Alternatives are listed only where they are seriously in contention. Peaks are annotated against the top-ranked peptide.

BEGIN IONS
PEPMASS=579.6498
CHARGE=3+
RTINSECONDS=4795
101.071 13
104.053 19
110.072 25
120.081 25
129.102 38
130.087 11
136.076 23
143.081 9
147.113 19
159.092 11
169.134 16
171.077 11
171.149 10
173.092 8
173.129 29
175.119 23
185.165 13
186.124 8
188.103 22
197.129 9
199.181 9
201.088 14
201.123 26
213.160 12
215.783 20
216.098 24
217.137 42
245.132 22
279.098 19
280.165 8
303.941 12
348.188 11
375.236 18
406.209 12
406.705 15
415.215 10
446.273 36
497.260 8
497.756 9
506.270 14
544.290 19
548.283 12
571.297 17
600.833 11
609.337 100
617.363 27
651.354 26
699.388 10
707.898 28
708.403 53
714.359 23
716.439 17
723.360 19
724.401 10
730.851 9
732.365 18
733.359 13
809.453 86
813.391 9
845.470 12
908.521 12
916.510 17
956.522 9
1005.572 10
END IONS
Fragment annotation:
| m/z | ion |
|---|---|
| 175.12 | y1 +R |
| 375.24 | y3 +SI |
| 446.27 | y4 +A |
| 609.34 | y5 +Y |
| 708.40 | y6 +V |
| 809.45 | y7 +T |
| 908.52 | y8 +V |
| 1005.57 | y9 +P |
| 216.10 | b2 +NT |
| 548.28 | b5 +GKF |
| 732.37 | b7 +PS |
| 415.22 | b8++ +P |
| 724.40 | y13-NH3++ |
| 714.36 | b7-H2O |
| 406.21 | b8-H2O++ |
| 406.71 | b8-NH3++ |
| 506.27 | b10-H2O++ |
| 188.10 | a2 |
| 169.13 | int PV-CO |
| 173.13 | int VT-CO |
| 186.12 | int GK |
| 197.13 | int PV |
| 201.12 | int VT |
| 120.08 | imm F |
| 136.08 | imm Y |
Peptide candidates:
* NTGKFPSPVTVYASIR	99%
PTMs: none; Error: +1.1 ppm; Intensity explained: 51%; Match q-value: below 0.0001; Protein: Calcium-activated chloride channel regulator 1 (Clca1, Q9D7Z6); Protein positions: 601-616; Organism: Mus musculus; Measured neutral mass: 1735.928 Da

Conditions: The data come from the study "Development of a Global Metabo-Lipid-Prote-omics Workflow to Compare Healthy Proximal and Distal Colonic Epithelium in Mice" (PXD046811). Sample source (organism): Mus musculus. Recorded for this sample: genotype: wild type; health: healthy. The protease here was trypsin. Fragmentation: HCD; instrument: Q Exactive HF-X.